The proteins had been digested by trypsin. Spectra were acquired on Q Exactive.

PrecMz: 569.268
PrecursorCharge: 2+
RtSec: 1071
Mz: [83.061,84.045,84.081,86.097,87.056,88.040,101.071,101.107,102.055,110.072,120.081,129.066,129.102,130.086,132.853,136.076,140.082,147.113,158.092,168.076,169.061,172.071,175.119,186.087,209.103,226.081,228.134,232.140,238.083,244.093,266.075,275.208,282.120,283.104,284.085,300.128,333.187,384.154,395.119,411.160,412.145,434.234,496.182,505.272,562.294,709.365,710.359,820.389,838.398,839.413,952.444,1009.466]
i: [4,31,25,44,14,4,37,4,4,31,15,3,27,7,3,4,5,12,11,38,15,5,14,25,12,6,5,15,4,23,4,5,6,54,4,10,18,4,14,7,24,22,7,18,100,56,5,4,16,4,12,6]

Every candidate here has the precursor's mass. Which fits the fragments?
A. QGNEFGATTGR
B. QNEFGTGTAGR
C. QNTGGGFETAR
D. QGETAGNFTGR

Candidate A, QGNEFGATTGR. b and y ions matched: 12 for A, 4 for B, 2 for C and 6 for D.

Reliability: 99%
Peak labels: [(84.045, "Imm-E-H2O"), (87.056, "Imm-N"), (101.071, "a1"), (102.055, "Imm-E"), (120.081, "Imm-F"), (129.066, "GA internal"), (158.092, "a2"), (168.076, "b2-H2O"), (169.061, "b2-NH3"), (172.071, "GN internal"), (175.119, "y1"), (186.087, "b2"), (226.081, "NE-H2O internal"), (232.140, "y2"), (244.093, "NE internal"), (282.120, "b3-H2O"), (283.104, "b3-NH3"), (300.128, "b3"), (333.187, "y3"), (411.160, "b4-H2O"), (412.145, "b4-NH3"), (434.234, "y4"), (505.272, "y5"), (562.294, "y6"), (709.365, "y7"), (820.389, "y8-H2O"), (838.398, "y8"), (952.444, "y9"), (1009.466, "y10")]